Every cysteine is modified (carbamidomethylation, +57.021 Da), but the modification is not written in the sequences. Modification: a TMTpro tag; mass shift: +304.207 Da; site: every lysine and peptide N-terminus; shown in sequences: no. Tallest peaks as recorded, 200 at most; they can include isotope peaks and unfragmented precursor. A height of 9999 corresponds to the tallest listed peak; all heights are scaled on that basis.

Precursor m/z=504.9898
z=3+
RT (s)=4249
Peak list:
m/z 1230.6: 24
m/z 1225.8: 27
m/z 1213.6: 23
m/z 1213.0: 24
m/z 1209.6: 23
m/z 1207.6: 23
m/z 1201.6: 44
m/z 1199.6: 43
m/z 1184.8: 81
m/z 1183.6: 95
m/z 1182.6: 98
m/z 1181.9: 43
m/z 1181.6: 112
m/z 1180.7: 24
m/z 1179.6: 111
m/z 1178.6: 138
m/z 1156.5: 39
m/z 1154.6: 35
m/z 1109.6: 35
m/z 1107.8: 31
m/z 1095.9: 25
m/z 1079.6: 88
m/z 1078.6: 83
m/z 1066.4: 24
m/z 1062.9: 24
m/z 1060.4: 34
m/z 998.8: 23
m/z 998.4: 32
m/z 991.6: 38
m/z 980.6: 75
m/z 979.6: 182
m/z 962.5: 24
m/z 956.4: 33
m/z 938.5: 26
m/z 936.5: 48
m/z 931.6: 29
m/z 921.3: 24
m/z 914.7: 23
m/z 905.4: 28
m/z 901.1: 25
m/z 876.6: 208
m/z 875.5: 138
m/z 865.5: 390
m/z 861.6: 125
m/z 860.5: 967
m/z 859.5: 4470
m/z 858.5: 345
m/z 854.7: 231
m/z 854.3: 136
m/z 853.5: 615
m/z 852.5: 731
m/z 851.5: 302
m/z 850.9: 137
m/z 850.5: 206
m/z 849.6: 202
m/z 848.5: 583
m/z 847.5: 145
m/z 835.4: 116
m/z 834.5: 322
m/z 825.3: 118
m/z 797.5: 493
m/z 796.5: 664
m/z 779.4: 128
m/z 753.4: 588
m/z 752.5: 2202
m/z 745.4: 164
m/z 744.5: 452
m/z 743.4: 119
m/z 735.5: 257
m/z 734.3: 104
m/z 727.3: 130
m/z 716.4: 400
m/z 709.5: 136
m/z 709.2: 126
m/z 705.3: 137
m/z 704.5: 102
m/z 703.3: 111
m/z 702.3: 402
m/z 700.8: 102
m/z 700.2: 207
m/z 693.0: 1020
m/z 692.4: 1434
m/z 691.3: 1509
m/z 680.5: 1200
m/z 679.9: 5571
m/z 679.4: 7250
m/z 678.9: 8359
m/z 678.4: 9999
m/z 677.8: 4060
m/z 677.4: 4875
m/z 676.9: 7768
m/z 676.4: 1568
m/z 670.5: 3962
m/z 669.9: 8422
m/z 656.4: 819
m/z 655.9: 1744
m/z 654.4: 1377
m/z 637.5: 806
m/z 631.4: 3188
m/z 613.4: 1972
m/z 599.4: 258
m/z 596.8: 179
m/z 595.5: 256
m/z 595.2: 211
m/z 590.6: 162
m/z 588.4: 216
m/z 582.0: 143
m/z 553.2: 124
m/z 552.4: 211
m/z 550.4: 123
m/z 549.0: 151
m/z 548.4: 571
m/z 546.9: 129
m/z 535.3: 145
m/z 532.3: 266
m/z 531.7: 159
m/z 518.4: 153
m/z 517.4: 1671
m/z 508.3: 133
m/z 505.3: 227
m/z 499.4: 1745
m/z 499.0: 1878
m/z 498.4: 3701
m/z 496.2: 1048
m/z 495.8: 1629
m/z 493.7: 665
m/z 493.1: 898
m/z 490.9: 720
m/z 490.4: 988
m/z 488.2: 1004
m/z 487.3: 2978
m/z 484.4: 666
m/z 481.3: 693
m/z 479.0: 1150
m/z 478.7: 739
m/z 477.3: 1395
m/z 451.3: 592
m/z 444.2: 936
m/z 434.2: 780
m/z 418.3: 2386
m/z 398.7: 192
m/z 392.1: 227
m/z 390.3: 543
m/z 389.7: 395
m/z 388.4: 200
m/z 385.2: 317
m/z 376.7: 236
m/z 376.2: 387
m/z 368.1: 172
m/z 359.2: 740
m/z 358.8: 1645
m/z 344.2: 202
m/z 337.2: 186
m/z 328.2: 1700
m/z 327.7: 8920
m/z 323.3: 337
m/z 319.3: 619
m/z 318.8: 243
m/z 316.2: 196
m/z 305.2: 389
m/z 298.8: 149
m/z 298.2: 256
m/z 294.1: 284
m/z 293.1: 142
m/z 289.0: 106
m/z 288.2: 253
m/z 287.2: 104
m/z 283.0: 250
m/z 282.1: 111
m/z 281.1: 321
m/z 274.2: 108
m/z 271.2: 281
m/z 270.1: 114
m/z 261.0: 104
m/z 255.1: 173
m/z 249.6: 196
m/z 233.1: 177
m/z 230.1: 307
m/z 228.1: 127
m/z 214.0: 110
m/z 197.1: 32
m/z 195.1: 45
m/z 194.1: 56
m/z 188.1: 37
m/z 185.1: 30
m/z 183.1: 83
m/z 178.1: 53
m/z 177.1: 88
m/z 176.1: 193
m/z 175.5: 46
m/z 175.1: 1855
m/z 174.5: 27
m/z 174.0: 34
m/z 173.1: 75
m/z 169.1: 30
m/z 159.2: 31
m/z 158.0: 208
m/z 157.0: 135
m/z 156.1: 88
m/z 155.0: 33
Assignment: LVNIDRPLLR
Reliability: almost certain, 99%
Other candidates: n/a
Formula: C62[13C]7H122N18[15N]2O17
Error: +0.2 ppm
Intensity explained: 30%
Backbone bonds with an ion: 8 of 9
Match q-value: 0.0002
Protein: Probable M18 family aminopeptidase 2 (apeB, A0A291QBS8)
Protein positions: 142-151
Taxon: Streptomyces formicae
Precursor neutral mass: 1511.948 Da
Order not shown by the fragments: P7-L8
Peak labels: [(175.1, "y1"), (271.2, "y2-NH3"), (288.2, "y2"), (327.7, "y5²⁺"), (385.2, "y6²⁺"), (390.3, "a1"), (418.3, "b1"), (481.3, "y4-NH3"), (498.4, "y4"), (517.4, "b2"), (518.4, "b2 isotope"), (613.4, "b8²⁺ or b3-H2O"), (631.4, "b3"), (637.5, "y5-NH3"), (654.4, "y5"), (669.9, "b9²⁺"), (744.5, "b4"), (745.4, "b4 isotope"), (752.5, "y6-NH3"), (753.4, "y6-NH3 isotope"), (859.5, "b5"), (860.5, "b5 isotope"), (865.5, "y7-NH3")]

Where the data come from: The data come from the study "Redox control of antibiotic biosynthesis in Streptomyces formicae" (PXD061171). Organism(s): Streptomyces formicae. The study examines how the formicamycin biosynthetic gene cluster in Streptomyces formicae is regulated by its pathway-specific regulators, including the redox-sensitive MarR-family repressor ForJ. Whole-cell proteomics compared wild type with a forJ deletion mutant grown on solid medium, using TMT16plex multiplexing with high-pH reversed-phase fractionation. Recorded for this sample: material: whole-cell biomass; medium: SFM agar; time: 5 days growth. The digesting enzyme was trypsin. Measured on Orbitrap Eclipse (CID). Low-resolution MS/MS; allow 0.5 m/z on fragment masses.